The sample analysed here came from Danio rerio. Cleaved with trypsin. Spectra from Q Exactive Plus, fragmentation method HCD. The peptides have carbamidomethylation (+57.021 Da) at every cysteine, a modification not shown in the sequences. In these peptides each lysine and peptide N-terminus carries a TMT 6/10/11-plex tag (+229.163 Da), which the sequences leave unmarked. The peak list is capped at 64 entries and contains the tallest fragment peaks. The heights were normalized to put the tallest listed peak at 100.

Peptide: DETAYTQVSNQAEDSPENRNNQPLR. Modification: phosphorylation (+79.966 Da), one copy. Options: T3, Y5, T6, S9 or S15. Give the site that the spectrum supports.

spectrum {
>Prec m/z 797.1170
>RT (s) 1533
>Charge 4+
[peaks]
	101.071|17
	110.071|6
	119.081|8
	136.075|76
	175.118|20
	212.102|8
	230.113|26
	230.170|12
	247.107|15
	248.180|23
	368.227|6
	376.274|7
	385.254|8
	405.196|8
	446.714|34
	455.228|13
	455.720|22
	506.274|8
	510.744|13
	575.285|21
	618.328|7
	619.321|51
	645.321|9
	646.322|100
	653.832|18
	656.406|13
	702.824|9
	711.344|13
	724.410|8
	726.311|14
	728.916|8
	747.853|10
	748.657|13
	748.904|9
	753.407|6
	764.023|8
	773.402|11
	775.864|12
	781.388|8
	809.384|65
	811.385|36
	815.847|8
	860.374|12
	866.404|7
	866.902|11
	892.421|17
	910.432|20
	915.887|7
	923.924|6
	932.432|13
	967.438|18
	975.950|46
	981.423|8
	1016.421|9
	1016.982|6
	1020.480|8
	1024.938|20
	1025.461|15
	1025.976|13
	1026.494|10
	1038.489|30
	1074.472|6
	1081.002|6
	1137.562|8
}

The modified residue is S15: DETAYTQVSNQAEDS(ph)PENRNNQPLR. Supporting ion data: y11^2 at 702.824, y14^2 at 860.374 and y16^2 at 981.423. Fit: S15, not S9. A modification at S15 accounts for b6 at 910.432, y17^2 at 1024.938 and b7 at 1038.489, whereas one at T6 does not. ion(s): b5 at 809.384, b6 at 910.432 and b7 at 1038.489 | fits: S15 | does not fit: Y5.

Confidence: secure, 99%
Interpreted peaks: 175.12: y1; 385.25: y3; 506.27: y8^2; 619.32: y10^2; 702.82: y11^2; 860.37: y14^2; 981.42: y16^2; 1024.94: y17^2; 1074.47: y18^2; 575.29: b3; 646.32: b4; 809.38: b5; 910.43: b6; 1038.49: b7; 1137.56: b8; 368.23: y3-NH3; 653.83: y11-H3PO4^2; 711.34: y12-H3PO4^2; 775.86: y13-H3PO4^2; 815.85: y13-H2O^2; 811.39: y14-H3PO4^2; 915.89: y15-NH3^2; 932.43: y16-H3PO4^2; 975.95: y17-H3PO4^2; 1016.42: y17-NH3^2; 892.42: b6-H2O; 1020.48: b7-H2O; 618.33: a4; 781.39: a5; 212.10: int TQ-H2O; 230.11: int TQ; 101.07: immonium Q; 136.08: immonium Y; 230.17: cleaved tag